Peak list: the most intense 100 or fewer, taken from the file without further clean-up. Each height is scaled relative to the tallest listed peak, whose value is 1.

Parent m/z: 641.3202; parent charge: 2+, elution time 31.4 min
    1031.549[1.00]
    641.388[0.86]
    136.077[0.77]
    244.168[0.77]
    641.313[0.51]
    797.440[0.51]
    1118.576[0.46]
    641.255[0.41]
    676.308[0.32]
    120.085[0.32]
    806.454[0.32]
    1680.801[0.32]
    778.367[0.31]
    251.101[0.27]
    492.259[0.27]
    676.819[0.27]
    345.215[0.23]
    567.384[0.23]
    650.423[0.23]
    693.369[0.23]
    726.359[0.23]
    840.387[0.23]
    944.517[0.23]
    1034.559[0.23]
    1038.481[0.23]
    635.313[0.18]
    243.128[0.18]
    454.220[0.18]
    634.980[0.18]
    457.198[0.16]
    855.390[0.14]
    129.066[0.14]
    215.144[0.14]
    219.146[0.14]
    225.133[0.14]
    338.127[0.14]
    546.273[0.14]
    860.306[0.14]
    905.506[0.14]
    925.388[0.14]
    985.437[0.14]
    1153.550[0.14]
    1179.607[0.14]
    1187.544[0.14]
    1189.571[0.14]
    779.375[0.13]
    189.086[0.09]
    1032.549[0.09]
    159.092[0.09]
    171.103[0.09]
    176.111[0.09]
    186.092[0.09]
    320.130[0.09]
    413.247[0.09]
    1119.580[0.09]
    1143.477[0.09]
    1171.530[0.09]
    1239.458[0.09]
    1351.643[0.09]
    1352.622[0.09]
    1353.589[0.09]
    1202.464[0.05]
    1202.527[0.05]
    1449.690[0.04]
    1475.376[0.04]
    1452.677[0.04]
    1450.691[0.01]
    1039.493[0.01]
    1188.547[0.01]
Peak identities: y2 at 244.168; y5 at 567.384; y7 at 797.440; y8 at 944.517; y9 at 1031.549; y10 at 1118.576; b2 at 251.101; b8 at 925.388; b9 at 1038.481; b3-H2O at 320.130; Y immonium at 136.077; y9 isotope at 1032.549; b9 isotope at 1039.493; y10 isotope at 1119.580
What it could be:
1) YSSFDDPIIPK 99%
Chemical formula: C60H88N12O19; Error: -2.4 ppm; Intensity explained: 34%; Source protein: BEACH domain-containing protein (CEY00_Acc14608, A0A2R6QSA9); Measured neutral mass: 1280.626 Da; Stretches of unproven order: P7-I8, P10-K11

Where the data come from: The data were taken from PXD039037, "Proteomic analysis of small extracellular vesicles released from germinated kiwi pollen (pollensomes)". The specimen is from Actinidia chinensis. Sample details: material: extracellular vesicles from pollen; treatment: germinated pollen; medium: germination medium (10% sucrose, boric acid, calcium nitrate). Enzyme used for proteolysis: trypsin. The spectra were recorded on TripleTOF 6600.